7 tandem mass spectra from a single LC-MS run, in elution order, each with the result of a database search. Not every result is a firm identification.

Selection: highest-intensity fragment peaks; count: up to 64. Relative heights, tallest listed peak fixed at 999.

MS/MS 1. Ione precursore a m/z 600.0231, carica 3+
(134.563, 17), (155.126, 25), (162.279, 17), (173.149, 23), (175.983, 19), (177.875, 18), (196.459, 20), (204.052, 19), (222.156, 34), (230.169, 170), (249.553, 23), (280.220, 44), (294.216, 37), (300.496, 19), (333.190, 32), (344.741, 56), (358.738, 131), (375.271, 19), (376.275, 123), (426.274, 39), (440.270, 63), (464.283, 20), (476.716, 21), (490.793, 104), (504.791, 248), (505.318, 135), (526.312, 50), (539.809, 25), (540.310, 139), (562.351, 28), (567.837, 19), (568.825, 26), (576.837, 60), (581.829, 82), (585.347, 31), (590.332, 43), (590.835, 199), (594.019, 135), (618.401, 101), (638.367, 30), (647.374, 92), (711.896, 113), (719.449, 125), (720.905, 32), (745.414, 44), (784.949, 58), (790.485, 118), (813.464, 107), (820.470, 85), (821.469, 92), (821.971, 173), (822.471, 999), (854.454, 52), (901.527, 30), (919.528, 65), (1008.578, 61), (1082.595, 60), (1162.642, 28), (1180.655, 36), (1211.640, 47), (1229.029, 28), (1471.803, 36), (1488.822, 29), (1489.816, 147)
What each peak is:
- whole tag, 230.169
- b1^2, 294.216
- b2^2, 358.738
- y1, 376.275
- b3^2, 440.270
- b4^2, 504.791
- y2, 505.318
- b5^2, 540.310
- b6-H2O^2, 581.829
- b6^2, 590.835
- prec-H2O^3, 594.019
- y3, 618.401
- b7-H2O^2, 638.367
- b7^2, 647.374
- b8^2, 711.896
- y4, 719.449
- y5, 790.485
- y6, 919.528
- b4, 1008.578
- y7, 1082.595
- b6-H2O, 1162.642
- b6, 1180.655
- y8, 1211.640
Candidates:
1. [TMT6plex]-K[TMT6plex]EYEATLEK[TMT6plex] | confident, 99%
Chemical formula: C73[13C]12H139N14[15N]3O24 | Explained intensity: 46% | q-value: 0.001 | Order not fixed by the main ion series: none

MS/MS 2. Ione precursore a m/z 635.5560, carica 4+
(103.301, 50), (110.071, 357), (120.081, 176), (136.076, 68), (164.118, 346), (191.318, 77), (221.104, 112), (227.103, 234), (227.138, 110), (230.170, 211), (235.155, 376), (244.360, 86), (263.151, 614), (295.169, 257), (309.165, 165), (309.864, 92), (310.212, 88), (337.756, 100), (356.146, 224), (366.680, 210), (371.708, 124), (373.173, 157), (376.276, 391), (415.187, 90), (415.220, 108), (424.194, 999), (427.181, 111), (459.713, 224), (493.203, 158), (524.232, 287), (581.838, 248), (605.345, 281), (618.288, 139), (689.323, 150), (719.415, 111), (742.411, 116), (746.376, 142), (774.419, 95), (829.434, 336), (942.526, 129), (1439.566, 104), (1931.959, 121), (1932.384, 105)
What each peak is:
- Imm-H, 110.071
- Imm-F, 120.081
- Imm-Y, 136.076
- whole tag, 230.170
- b3^2, 309.165
- b4^2, 366.680
- y4^2, 371.708
- y1, 376.276
- b5-H2O^2, 415.187
- y5^2, 415.220
- b5^2, 424.194
- b6^2, 459.713
- b7^2, 524.232
- y3, 605.345
- y4, 742.411
- y10^2, 746.376
- y5, 829.434
- y6, 942.526
Candidates:
1. [TMT6plex]-YSHDDAEFC[Carbamidomethyl]ELLSHNDK[TMT6plex] at M+1 | confident, 99%
Chemical formula: C104[13C]8H166N26[15N]2O37S | Explained intensity: 51% | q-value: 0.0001 | Order not fixed by the main ion series: Y1-H3, F8-L11, N15-D16

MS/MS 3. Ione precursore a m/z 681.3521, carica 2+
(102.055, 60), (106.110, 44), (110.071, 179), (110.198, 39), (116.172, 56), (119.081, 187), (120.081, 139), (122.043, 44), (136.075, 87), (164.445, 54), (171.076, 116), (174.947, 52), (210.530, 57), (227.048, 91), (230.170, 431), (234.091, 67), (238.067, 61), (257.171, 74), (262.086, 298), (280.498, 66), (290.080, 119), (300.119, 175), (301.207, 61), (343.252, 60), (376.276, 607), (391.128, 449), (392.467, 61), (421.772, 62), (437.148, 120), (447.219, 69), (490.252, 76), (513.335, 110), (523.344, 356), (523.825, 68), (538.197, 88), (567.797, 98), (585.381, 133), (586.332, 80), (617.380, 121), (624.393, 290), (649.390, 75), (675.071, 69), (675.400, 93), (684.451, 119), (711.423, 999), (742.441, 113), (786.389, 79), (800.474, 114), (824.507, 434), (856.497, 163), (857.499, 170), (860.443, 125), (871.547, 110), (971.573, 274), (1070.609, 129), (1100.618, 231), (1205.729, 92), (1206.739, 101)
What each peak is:
- Imm-E, 102.055
- Imm-F, 120.081
- whole tag, 230.170
- a2, 234.091
- b2, 262.086
- internal-C[Carbamidomethyl]E, 290.080
- y1, 376.276
- b3, 391.128
- internal-C[Carbamidomethyl]EF, 437.148
- y2, 523.344
- b4, 538.197
- y3, 624.393
- y4, 711.423
- y5, 824.507
- y6, 971.573
- y7, 1100.618
Candidates:
1. TC[Carbamidomethyl]EFLSTFK[TMT6plex] | confident, 99%
Chemical formula: C59[13C]4H97N12[15N]O18S | Explained intensity: 56% | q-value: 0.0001 | Order not fixed by the main ion series: T1-C2

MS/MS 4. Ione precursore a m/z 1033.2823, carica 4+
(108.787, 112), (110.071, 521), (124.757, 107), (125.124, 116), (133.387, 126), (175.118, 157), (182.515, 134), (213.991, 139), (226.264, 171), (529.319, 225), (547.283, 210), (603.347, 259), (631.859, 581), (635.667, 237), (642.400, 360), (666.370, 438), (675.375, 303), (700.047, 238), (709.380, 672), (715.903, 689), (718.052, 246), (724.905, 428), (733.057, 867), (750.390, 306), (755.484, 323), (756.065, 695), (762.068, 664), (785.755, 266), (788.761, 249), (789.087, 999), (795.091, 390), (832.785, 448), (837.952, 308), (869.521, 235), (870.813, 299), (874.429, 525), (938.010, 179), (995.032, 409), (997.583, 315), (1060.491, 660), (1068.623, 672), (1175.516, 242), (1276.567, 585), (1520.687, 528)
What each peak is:
- Imm-H, 110.071
- y1, 175.118
- b3, 529.319
- y5, 547.283
- b9^2, 603.347
- b10^2, 631.859
- b4, 642.400
- b11-H2O^2, 666.370
- b11^2, 675.375
- b18^3, 709.380
- b12-H2O^2, 715.903
- b12^2, 724.905
- b19^3, 733.057
- b5, 755.484
- b20^3, 762.068
- b21^3, 795.091
- b22^3, 832.785
- b14^2, 837.952
- b6, 869.521
- y8, 874.429
- b16^2, 938.010
- b17^2, 995.032
- b7, 997.583
- y10, 1060.491
- b8, 1068.623
- y11, 1175.516
- y12, 1276.567
- y14, 1520.687
Candidates:
1. [TMT6plex]-GIEILNQAHGSVPELSNHASVLIMLTDGEPTEGVTDR at M+1 | confident, 99%
Chemical formula: C174[13C]4H291N48[15N]O61S | Explained intensity: 73% | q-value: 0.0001 | Order not fixed by the main ion series: G1-E3, P13-E14, L15-S16, M24-L25, G28-E29, P30-E32, G33-D36

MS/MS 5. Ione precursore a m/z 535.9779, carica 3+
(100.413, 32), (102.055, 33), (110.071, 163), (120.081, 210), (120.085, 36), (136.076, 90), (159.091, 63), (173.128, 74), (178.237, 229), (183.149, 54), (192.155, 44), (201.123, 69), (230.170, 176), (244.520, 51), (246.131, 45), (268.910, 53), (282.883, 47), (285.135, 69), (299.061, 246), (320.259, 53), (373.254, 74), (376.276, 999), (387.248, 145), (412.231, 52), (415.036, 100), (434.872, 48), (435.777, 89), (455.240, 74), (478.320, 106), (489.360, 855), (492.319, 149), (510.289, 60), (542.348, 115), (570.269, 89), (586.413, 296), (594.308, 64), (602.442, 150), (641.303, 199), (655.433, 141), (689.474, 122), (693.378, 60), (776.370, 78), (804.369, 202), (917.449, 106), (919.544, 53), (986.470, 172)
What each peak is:
- Imm-H, 110.071
- Imm-F, 120.081
- Imm-Y, 136.076
- internal-LS-CO, 173.128
- internal-LS, 201.123
- whole tag, 230.170
- internal-FH, 285.135
- y1, 376.276
- internal-VFHA, 455.240
- y2, 489.360
- b5, 570.269
- y3, 602.442
- b6, 641.303
- y4, 689.474
- a7, 776.370
- b7, 804.369
- b8, 917.449
- b9-H2O, 986.470
Candidates:
1. ADVFHAYLSLLK[TMT6plex] | confident, 99%
Chemical formula: C74[13C]4H121N16[15N]O19 | Explained intensity: 61% | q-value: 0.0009 | Order not fixed by the main ion series: A1-H5

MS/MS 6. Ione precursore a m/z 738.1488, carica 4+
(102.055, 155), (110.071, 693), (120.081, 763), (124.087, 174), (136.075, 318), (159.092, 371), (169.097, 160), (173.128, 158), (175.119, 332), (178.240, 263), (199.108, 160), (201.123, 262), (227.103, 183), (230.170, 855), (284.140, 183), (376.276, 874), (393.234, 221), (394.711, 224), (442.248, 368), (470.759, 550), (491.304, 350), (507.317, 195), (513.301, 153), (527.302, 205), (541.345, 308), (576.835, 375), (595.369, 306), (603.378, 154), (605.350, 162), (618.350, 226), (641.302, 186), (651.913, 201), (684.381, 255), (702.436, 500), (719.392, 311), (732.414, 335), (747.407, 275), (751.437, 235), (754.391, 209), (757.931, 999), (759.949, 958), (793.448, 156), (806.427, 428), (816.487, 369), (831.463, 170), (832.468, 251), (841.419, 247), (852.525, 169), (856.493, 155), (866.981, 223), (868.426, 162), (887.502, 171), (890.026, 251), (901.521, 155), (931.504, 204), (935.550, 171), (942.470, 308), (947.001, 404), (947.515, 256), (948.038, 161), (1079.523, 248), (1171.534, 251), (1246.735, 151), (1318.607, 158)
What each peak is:
- Imm-E, 102.055
- Imm-H, 110.071
- Imm-F, 120.081
- whole tag, 230.170
- y1, 376.276
- y2, 491.304
- y6^2, 595.369
- b5, 641.302
- y7^2, 651.913
- y8^2, 702.436
- y9-NH3^2, 751.437
- b6, 754.391
- y9^2, 759.949
- y10^2, 816.487
- y5, 832.468
- b7, 868.426
- y11^2, 890.026
- b10, 1171.534
- b11, 1318.607
Candidates:
1. LNEHFLNTSDFLDTIK[TMT6plex]NNLDK[TMT6plex] | confident, 99%
Chemical formula: C126[13C]8H211N31[15N]2O41 | Explained intensity: 40% | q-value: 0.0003 | Order not fixed by the main ion series: L1-F5, T8-D10, N17-L19

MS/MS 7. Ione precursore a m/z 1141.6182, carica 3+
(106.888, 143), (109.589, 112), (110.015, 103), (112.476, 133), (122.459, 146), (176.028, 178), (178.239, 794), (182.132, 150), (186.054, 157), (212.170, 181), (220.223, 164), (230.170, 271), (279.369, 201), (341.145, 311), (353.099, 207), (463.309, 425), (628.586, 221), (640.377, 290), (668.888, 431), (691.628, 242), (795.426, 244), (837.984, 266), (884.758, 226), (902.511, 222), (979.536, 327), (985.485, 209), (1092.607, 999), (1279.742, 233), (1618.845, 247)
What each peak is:
- whole tag, 230.170
- internal-PDQ, 341.145
- b6^2, 640.377
- b7^2, 668.888
- b10^2, 837.984
- b11^2, 902.511
- y10, 1092.607
- b6, 1279.742
- y15, 1618.845
Candidates:
1. [TMT6plex]-EK[TMT6plex]YLTWGPLQEPDQSVPTFATTSVLR at M+1 | possible, 60%

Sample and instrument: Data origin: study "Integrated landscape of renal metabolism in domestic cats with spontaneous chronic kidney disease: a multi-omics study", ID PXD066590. Sample origin: Felis catus. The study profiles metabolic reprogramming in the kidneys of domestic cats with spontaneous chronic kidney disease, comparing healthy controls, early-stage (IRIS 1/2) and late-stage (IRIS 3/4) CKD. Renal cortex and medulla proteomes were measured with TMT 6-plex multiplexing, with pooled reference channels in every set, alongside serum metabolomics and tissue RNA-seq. The sample: material: kidney medulla. Digestion protease: trypsin. Measured on Orbitrap Fusion Lumos.